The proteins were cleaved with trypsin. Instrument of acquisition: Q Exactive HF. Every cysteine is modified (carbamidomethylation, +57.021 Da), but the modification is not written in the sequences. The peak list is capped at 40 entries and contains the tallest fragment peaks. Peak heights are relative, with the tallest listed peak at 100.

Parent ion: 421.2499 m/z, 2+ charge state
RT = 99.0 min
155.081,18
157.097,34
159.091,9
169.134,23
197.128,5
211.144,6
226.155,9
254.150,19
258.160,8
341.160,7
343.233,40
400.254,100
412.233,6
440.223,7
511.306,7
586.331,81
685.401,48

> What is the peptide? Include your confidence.
#1 GVVWGPVK (confident, 99%)

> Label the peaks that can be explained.
155.08	GP internal
157.10	b_2
159.09	immonium W
169.13	PV-CO internal
197.13	PV internal
254.15	GPV internal
341.16	WGP internal
343.23	y_3
400.25	y_4
586.33	y_5
685.40	y_6

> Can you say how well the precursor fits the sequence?
The calculated m/z is 421.2502, so the error is -0.6 ppm.

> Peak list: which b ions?
b2.

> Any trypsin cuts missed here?
No.

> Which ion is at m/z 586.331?
The annotation at m/z 586.331 is y_5, which stands for the last 5 residues (WGPVK), charge 1+.